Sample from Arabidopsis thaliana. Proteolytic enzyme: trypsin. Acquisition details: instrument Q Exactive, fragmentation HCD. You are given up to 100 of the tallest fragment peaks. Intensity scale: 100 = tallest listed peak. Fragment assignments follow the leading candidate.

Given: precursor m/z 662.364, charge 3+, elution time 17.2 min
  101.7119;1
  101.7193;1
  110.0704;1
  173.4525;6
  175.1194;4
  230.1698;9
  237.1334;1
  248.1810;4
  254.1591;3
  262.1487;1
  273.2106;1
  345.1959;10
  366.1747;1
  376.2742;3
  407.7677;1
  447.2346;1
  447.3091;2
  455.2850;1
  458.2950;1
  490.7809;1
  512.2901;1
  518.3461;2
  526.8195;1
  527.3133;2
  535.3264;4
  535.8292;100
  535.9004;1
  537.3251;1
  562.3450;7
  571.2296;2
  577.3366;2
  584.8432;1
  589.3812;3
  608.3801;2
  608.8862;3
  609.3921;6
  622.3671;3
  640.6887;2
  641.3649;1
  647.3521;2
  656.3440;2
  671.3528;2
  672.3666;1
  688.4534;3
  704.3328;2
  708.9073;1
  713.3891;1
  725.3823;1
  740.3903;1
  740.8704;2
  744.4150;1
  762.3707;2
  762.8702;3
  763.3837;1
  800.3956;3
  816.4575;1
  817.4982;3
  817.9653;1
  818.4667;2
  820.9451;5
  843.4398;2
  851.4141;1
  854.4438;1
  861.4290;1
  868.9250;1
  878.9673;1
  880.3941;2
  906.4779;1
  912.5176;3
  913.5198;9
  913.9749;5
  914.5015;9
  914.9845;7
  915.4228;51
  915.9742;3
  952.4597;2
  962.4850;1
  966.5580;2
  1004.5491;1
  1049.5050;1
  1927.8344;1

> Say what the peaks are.
cleaved tag	230.1698
int. PR	254.1591
b1	345.1959
y1	376.2742
y2	447.3091
y3	518.3461
y8-18(2+)	526.8195
y8-17(2+)	527.3133
y8(2+)	535.8292
int. PTQED	571.2296
y4	589.3812
b4	671.3528
y5	688.4534
b5	800.3956
y6	817.4982
y13(2+)	820.9451
b6	915.4228

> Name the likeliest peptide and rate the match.
#1 (tmt)-DPTQEDPREVAAAK(tmt) | very strong

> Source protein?
Succinate--CoA ligase [ADP-forming] subunit beta, mitochondrial (At2g20420, O82662), residues 268 to 281 (not unique: other genes encoding it, 2).

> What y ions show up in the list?
y1, y2, y3, y4, y5, y6, y8 and y13.

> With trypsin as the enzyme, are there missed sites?
Yes; the enzyme missed 1, after R8.

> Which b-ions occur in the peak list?
b1, b4, b5 and b6.